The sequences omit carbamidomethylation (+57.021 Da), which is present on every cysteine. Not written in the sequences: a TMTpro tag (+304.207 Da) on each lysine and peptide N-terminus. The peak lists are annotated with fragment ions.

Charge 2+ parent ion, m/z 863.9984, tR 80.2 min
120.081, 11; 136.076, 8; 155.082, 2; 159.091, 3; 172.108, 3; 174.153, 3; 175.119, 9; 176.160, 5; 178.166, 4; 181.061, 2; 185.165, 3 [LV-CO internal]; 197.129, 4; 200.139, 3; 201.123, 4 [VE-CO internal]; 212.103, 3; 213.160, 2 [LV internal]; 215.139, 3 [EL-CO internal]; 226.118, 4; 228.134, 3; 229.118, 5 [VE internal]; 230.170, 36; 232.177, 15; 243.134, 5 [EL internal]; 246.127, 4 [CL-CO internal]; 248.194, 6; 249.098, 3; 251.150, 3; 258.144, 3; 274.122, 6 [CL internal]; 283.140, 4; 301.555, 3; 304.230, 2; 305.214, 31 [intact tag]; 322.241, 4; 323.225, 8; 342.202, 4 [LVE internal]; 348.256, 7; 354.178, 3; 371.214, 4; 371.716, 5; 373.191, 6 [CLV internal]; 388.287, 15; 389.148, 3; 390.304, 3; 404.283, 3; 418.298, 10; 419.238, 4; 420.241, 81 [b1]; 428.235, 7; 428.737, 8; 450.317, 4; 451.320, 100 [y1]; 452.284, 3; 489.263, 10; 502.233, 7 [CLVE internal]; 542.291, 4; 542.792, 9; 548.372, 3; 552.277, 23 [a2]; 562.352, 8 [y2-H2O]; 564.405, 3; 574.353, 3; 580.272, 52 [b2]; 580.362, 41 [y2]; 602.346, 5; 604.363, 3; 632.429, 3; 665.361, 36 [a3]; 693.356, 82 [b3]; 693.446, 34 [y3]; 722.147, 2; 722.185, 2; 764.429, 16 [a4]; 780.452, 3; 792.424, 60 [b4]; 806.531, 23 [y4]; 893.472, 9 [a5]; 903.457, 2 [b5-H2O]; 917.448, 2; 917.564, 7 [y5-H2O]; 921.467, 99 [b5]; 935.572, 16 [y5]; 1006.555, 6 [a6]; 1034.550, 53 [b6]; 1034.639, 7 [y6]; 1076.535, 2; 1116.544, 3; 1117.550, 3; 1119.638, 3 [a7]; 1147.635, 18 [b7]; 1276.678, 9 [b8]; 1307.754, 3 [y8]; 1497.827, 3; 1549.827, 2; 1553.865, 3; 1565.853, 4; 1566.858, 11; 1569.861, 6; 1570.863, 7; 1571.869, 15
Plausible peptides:
1. DCLVELLEK: 0.99
Elemental formula: C64[13C]14H133N13[15N]4O23S
Calculated mass: 1725.9832 Da
Bonds covered: 8 of 8
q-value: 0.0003
Protein match: Queuosine 5'-phosphate N-glycosylase/hydrolase (Qng1, A6KAK3)
Position in protein: 291-299
Protein's organism: Rattus norvegicus
Order not shown by the fragments: none

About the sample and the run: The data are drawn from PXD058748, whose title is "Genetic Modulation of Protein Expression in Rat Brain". The sample is from Rattus norvegicus. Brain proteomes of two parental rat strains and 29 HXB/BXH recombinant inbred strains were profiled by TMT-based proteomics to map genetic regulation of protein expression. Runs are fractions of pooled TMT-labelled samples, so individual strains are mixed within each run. Sample details: material: whole brain. The proteins underwent trypsin digestion. Precursors were fragmented using HCD; instrument: Orbitrap Fusion.